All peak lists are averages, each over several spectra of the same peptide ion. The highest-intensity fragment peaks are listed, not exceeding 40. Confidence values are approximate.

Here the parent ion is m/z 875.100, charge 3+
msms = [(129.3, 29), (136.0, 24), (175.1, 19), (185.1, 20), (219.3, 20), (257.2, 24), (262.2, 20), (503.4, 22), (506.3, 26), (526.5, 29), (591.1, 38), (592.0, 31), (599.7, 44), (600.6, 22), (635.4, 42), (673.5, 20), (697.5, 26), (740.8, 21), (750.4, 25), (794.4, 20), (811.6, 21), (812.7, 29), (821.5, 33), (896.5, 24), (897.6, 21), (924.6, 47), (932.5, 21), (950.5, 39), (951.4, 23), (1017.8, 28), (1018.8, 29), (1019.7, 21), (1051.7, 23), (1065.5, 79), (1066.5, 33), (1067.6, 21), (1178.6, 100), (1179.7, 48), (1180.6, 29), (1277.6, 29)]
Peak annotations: 175.1 y1; 262.2 y2; 506.3 y4; 635.4 y5; 697.5 b6; 750.4 y6; 794.4 b7-NH3; 811.6 b7; 821.5 y7; 896.5 a8; 924.6 b8; 932.5 y8-H2O; 950.5 y8; 951.4 y8+i; 1065.5 y9; 1066.5 y9+i; 1178.6 y10; 1179.7 y10+i; 1277.6 y11
Potential peptides:
#1 QSLRPDNIKM(ox)FVLDEADEMLSR (confidence 99%)
Elemental formula: C111H183N31O38S2; Theoretical neutral mass: 2622.2782 Da; Backbone bonds with an ion: 13 of 21; Taxon: Zea mays; Order not shown by the fragments: Q1-D6, K9-F11, M19-L20

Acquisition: This sample is of Zea mays origin. Fragmentation: HCD. Low-resolution MS/MS; allow 0.5 m/z on fragment masses.